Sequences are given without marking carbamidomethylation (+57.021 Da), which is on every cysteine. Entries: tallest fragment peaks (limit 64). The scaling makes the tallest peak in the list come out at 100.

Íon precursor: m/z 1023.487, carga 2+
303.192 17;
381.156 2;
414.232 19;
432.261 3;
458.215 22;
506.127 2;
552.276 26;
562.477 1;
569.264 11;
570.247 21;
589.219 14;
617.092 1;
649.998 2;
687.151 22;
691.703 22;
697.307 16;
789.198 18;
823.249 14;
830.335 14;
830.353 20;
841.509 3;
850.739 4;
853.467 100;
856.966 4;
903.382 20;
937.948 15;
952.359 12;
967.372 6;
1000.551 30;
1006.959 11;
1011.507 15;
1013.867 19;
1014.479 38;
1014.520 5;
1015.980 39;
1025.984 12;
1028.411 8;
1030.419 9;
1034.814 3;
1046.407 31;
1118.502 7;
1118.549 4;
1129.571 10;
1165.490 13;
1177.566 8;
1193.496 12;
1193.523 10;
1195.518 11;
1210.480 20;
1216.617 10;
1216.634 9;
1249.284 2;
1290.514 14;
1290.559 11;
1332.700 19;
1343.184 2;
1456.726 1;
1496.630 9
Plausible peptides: {"QLESEQDSEFPPLDQGVK": "fairly high"}
Modified residues: none | Formula: C88H136N22O34 | Calculated monoisotopic mass: 2044.9589 Da | Backbone bonds with an ion: 6 of 17 | From protein: RNA-binding protein 44 (Rbm44, Q3V089) | Location: 910-927
Labelled peaks:
- 853.467: y8
- 1014.479: precursor-H2O²⁺
- 1046.407: b9
- 1000.551: y9
- 458.215: b4
- 570.247: b5-NH3
- 830.353: b7
- 414.232: y4-NH3
- 697.307: b6-H2O
- 1165.490: a10
- 1193.496: b10
- 569.264: b5-H2O
- 1290.559: b11
- 1129.571: y10
- 1216.617: y11
- 1028.411: b9-H2O

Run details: The material is from Mus musculus. Digestion protease: trypsin.